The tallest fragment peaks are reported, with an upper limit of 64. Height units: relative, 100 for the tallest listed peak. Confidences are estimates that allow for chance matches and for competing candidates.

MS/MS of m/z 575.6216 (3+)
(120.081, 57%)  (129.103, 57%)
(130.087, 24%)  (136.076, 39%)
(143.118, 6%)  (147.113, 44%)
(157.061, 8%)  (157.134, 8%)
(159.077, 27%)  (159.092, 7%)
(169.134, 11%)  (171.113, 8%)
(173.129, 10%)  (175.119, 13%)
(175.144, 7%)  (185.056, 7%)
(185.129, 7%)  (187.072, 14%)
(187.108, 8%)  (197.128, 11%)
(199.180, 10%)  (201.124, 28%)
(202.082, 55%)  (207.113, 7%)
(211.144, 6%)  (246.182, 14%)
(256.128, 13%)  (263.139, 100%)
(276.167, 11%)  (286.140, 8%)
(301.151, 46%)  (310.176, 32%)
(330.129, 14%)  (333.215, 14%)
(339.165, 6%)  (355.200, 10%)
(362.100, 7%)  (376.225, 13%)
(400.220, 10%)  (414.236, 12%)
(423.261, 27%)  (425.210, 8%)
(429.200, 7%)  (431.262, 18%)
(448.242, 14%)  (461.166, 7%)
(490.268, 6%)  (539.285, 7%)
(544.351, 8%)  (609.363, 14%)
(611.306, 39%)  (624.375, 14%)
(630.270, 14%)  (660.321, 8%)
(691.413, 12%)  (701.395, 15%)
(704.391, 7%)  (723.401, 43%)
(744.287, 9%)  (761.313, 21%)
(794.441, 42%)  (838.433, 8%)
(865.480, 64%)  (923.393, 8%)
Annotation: y1 (147.113); y2 (310.176); y3 (423.261); y5 (609.363); y6 (723.401); y7 (794.441); y8 (865.480); b2 (202.082); b3 (301.151); b4 (400.220); b6 (630.270); b7 (761.313); y1-H2O (129.103); y1-NH3 (130.087); y10-H2O(2+) (539.285); b2-NH3 (185.056); b7-NH3 (744.287); int(VA-CO) (143.118); int(VA) (171.113); int(SV) (187.108); int(VDD) (330.129); int(DDM) (362.100); int(VLY) (376.225); int(NSVL) (414.236); int(VVDD) (429.200); immonium Y (136.076)
Possible identities:
1) SNVVDDMVAANSVLYK: 99%
Mods: none; Calculated mass: 1723.8451 Da; Protein's organism: Sordaria macrospora; Measured neutral mass: 1723.843 Da; Residues whose order the peaks leave open: S1-N2, S12-V13

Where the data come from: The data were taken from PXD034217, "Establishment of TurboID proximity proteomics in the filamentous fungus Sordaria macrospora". Taxonomy: Sordaria macrospora. Mycelium ground in liquid nitrogen, lysed, SDS-denatured; biotinylated proteins enriched on Strep-Tactin Sepharose, short SDS-PAGE, in-gel trypsin digest, C18 StageTips; nanoLC C18 50 cm, Q Exactive HF, HCD, label-free quantification (MaxQuant). Sample conditions: material: mycelium; medium: Sordaria Westergaard's medium with 50 nM biotin and 40 mg/L arginine; time: 4 days growth; treatment: biotin boost 10 µM, 30 min; extract: biotin affinity purification (Strep-Tactin). Proteolytic enzyme: trypsin. Data acquired on Q Exactive HF. Multiply charged fragments may be listed at their singly charged m/z, since the data were charge-deconvoluted.